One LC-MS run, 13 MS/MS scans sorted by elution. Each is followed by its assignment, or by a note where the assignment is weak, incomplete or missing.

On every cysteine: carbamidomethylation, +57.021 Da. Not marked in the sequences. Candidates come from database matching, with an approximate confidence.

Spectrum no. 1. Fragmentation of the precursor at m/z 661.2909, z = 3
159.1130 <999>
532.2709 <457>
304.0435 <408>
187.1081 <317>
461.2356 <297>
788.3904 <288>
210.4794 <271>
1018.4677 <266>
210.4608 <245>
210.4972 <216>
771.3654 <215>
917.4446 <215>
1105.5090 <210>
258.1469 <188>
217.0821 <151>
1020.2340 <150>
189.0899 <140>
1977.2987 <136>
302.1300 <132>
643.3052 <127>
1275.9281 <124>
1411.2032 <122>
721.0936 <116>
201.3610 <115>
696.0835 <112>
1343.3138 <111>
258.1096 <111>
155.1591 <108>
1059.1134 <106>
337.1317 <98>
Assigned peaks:
461.2356: y4+
532.2709: y5+ +A
788.3904: y7+ +QQ
917.4446: y8+ +E
1018.4677: y9+ +T
1105.5090: y10+ +S
187.1081: b2+ +SV
302.1300: b3+ +D
258.1469: y2-NH3+
643.3052: y6-NH3+
771.3654: y7-NH3+
159.1130: a2+
217.0821: internal-DT
258.1096: internal-EQ
Candidate: SVDTGSGSDASTEQQAGEQK [probable]
Mods: none | Molecular formula: C76H124N24O38

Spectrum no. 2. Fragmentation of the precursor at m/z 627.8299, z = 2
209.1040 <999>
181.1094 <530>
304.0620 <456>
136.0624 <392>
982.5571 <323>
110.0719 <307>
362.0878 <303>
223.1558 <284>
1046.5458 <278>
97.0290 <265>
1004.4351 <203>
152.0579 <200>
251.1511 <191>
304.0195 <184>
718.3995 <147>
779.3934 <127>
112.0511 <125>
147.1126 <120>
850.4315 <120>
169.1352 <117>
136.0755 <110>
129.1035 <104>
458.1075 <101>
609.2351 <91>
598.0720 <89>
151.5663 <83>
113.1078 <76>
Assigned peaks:
147.1126: y1+ +K
779.3934: y7+
850.4315: y8+ +A
1046.5458: y10+ +PV
209.1040: b2+ +HA
129.1035: y1-H2O+
982.5571: y10-CH4SO+
181.1094: a2+
110.0719: imm(H)
Candidate: HAPVATVDAM[+15.9949]VK [probable]
Mods: oxidation on M10 | Molecular formula: C54H91N15O17S

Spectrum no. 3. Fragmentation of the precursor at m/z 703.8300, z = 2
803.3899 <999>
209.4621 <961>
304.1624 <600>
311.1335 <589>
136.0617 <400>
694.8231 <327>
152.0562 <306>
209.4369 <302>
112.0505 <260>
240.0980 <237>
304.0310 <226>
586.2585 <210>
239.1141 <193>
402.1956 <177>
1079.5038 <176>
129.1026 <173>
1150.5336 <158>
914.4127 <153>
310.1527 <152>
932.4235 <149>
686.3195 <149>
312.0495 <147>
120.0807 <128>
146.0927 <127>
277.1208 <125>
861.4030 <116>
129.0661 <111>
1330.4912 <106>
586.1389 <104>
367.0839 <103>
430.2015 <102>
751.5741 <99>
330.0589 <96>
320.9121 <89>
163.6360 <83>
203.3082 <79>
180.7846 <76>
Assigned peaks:
310.1527: y6++
803.3899: y8+ +PS
402.1956: y8++
932.4235: y9+ +E
1079.5038: y10+ +F
1150.5336: y11+ +A
129.1026: y1-H2O+
914.4127: y9-H2O+
239.1141: b2-H2O+
240.0980: b2-NH3+
311.1335: b3-NH3+
586.2585: b5-H2O+
694.8231: precursor-H2O++
120.0807: imm(F)
Candidate: QQAFEPSAENSAK [probable]
Mods: none | Molecular formula: C59H91N17O23

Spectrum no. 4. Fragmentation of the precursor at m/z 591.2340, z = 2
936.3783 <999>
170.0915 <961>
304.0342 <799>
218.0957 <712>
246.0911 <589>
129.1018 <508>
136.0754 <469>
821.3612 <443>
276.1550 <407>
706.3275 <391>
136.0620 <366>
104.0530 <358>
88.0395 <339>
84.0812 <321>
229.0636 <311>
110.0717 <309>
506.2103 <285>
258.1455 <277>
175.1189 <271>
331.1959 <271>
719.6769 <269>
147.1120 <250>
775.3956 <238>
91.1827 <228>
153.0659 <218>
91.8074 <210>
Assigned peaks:
147.1120: y1+ +K
276.1550: y2+ +E
506.2103: y4+ +DD
706.3275: y6+ +SI
821.3612: y7+ +D
936.3783: y8+ +D
246.0911: b2+ +NM
129.1018: y1-H2O+
258.1455: y2-H2O+
229.0636: b2-NH3+
218.0957: a2+
84.0812: imm(K-NH3)
88.0395: imm(D)
104.0530: imm(M)
Candidate: NMDDSIDDEK [confident]
Mods: none | Molecular formula: C45H72N12O23S

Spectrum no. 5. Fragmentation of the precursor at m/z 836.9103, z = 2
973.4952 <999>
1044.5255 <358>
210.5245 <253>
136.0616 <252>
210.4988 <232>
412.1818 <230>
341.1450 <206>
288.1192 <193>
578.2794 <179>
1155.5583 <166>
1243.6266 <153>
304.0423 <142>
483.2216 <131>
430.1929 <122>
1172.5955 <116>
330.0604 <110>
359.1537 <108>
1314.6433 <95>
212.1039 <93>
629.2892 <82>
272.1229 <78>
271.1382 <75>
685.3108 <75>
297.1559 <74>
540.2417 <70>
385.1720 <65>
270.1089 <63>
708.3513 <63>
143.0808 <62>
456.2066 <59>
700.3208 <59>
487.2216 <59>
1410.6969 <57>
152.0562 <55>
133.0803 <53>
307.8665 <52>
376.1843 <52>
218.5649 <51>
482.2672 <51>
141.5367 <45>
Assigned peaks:
578.2794: y6+
973.4952: y10+
1044.5255: y11+ +A
1172.5955: y12+ +Q
1243.6266: y13+ +A
1314.6433: y14+ +A
143.0808: b2+ +AA
359.1537: b4+ +SE
430.1929: b5+ +A
629.2892: b7+ +AQ
700.3208: b8+ +A
1155.5583: y12-NH3+
212.1039: b3-H2O+
341.1450: b4-H2O+
412.1818: b5-H2O+
483.2216: b6-H2O+
270.1089: internal-ASE-H2O
271.1382: internal-AAQ
272.1229: internal-EAA
288.1192: internal-ASE
297.1559: internal-QAP
Candidate: AASEAAQAPAQVSSDAAK [probable]
Mods: none | Molecular formula: C68H113N21O28

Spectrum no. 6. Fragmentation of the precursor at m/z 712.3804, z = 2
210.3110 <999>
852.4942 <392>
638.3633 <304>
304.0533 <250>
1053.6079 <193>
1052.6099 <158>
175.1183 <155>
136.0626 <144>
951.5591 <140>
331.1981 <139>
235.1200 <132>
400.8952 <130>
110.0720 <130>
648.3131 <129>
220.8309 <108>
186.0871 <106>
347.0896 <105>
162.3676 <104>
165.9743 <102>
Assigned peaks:
331.1981: y3+ +PSK
638.3633: y6+ +GIH
852.4942: y8+ +TI
951.5591: y9+ +V
1052.6099: y10+ +T
186.0871: b2+ +AN
110.0720: imm(H)
1053.6079: y10+ isotope
Candidate: ANGETVTIGIHPSK [probable]
Mods: none | Molecular formula: C61H102N18O21

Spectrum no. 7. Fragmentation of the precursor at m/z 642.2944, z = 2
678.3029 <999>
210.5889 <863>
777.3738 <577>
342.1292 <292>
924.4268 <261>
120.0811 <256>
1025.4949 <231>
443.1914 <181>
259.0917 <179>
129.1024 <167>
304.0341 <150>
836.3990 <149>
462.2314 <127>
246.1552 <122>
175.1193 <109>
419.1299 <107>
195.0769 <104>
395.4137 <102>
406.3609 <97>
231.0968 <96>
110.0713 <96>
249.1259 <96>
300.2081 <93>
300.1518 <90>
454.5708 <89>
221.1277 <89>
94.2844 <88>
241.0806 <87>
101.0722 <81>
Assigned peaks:
175.1193: y1+ +R
246.1552: y2+ +A
462.2314: y4+ +SE
678.3029: y6+ +SE
777.3738: y7+ +V
924.4268: y8+ +F
1025.4949: y9+ +T
259.0917: b2+ +EE
241.0806: b2-H2O+
342.1292: b3-H2O+
231.0968: a2+
120.0811: imm(F)
Candidate: EETFVSESEAR [confident]
Mods: none | Molecular formula: C53H82N14O23

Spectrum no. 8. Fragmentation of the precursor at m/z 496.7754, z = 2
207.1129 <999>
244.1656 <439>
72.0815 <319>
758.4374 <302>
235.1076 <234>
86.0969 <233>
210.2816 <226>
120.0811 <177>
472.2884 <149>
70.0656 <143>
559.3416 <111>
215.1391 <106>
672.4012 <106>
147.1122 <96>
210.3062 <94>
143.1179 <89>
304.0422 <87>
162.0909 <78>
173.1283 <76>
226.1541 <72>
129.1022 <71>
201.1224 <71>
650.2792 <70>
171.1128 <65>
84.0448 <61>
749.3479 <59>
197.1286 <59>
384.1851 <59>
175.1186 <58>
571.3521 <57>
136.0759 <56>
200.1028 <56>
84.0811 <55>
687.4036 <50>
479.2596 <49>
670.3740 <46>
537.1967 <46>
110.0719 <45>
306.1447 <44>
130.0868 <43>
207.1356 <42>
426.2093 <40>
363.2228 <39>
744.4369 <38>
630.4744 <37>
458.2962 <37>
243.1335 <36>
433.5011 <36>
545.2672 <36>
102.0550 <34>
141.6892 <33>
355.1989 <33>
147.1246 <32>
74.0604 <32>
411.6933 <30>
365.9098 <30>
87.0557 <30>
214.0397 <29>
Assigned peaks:
147.1122: y1+ +K
244.1656: y2+ +P
458.2962: y4+ +TL
559.3416: y5+ +T
687.4036: y6+ +Q
758.4374: y7+ +A
235.1076: b2+ +SF
306.1447: b3+ +A
129.1022: y1-H2O+
130.0868: y1-NH3+
226.1541: y2-H2O+
670.3740: y6-NH3+
207.1129: a2+
197.1286: internal-TL-H2O
200.1028: internal-AQ
215.1391: internal-TL
70.0656: imm(P)
74.0604: imm(T)
84.0448: imm(Q-NH3)
84.0811: imm(K-NH3)
86.0969: imm(L/I)
120.0811: imm(F)
Candidate: SFAQTTLPK [confident]
Mods: none | Molecular formula: C45H73N11O14

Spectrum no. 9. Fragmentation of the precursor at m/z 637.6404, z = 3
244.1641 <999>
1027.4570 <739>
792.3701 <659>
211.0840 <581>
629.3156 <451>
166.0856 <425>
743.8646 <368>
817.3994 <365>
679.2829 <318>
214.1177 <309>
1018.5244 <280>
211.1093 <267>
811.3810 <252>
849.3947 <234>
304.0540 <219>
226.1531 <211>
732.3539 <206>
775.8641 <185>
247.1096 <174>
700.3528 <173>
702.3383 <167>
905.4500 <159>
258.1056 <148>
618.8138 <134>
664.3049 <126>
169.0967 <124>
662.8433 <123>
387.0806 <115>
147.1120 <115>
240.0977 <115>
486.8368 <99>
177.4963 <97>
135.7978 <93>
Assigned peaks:
147.1120: y1+ +K
244.1641: y2+ +P
732.3539: y12++
775.8641: y13++ +S
849.3947: y14++ +F
214.1177: b2+ +VN
226.1531: y2-H2O+
700.3528: y12-CH4SO++
743.8646: y13-CH4SO++
817.3994: y14-CH4SO++
Candidate: VNFSVEQM[+15.9949]REIM[+15.9949]GNPK [probable]
Mods: oxidation on M8 and oxidation on M12 | Molecular formula: C80H131N23O27S2

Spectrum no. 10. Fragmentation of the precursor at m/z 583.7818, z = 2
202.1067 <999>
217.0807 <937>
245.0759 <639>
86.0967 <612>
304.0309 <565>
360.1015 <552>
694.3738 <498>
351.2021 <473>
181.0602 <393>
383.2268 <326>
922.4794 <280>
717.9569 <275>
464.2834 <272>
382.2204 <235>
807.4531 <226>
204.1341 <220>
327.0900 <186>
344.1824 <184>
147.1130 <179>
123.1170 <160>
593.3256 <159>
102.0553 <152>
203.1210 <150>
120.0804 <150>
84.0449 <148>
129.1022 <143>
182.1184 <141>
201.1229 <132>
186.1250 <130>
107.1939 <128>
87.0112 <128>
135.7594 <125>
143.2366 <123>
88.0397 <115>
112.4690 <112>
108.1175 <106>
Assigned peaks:
147.1130: y1+ +K
204.1341: y2+ +G
351.2021: y3+ +F
464.2834: y4+ +L
593.3256: y5+ +E
694.3738: y6+ +T
807.4531: y7+ +L
922.4794: y8+ +D
245.0759: b2+ +DE
360.1015: b3+ +D
129.1022: y1-H2O+
88.0397: a1+
217.0807: a2+
344.1824: internal-LTE
84.0449: imm(E-H2O)
86.0967: imm(L/I)
102.0553: imm(E)
120.0804: imm(F)
Candidate: DEDLTELFGK [confident]
Mods: none | Molecular formula: C51H79N11O20

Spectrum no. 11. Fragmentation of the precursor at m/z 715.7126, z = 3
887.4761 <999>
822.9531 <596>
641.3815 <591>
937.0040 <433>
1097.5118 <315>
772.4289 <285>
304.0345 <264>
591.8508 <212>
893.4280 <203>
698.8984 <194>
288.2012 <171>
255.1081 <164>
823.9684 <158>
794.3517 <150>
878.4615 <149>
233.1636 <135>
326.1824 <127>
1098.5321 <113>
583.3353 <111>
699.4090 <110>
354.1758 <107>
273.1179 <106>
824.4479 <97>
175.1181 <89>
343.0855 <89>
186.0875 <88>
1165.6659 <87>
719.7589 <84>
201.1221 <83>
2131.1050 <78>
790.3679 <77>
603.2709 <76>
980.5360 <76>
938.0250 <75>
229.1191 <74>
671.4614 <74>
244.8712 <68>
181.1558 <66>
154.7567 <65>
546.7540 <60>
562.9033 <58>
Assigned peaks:
175.1181: y1+ +R
591.8508: y11++
641.3815: y12++ +V
698.8984: y13++ +D
772.4289: y14++ +F
822.9531: y15++ +T
887.4761: y16++ +E
937.0040: y17++ +V
980.5360: y18++ +S
186.0875: b3+ +AGG
273.1179: b4+ +S
1165.6659: y11-NH3+
583.3353: y11-NH3++
878.4615: y16-H2O++
255.1081: b4-H2O+
354.1758: b5-H2O+
201.1221: internal-LS
229.1191: internal-VE
Candidate: AGGSVETFDVPRVDGVLALSR [probable]
Mods: none | Molecular formula: C93H153N27O31

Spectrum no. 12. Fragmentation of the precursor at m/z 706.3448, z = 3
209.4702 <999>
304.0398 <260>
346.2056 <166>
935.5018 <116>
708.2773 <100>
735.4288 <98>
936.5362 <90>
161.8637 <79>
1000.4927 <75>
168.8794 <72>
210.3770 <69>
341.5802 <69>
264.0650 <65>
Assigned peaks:
346.2056: y3+ +AQK
735.4288: y6+ +YLI
935.5018: y8+ +AE
708.2773: b6+
Candidate: QVSYDDFQQAAEYLIAQK [possible]

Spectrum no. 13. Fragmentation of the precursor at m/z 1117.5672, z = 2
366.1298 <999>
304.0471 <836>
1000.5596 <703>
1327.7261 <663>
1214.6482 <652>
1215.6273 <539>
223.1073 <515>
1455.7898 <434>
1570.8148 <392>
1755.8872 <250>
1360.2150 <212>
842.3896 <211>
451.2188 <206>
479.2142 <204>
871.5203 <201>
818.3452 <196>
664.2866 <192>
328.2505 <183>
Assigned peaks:
871.5203: y7+
1000.5596: y8+ +E
1214.6482: y10+ +DV
1327.7261: y11+ +I
1455.7898: y13+ +GA
1570.8148: y14+ +D
1755.8872: y16+ +NA
366.1298: b3+ +SYD
479.2142: b4+ +L
664.2866: b6+ +NA
223.1073: a2+
Candidate: SYDLNADGAIDVEELQQIIK [probable]
Mods: none | Molecular formula: C97H156N24O36

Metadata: Species of origin: Toxoplasma gondii. Parasite lysates immunoprecipitated with anti-Ty or anti-myc on protein A beads; iST kit (IP) or urea/trypsin in-solution digestion (input); nanoLC C18 90 min gradient, Q Exactive HF, data-dependent HCD. enzyme=trypsin. The measurements were made on Q Exactive HF.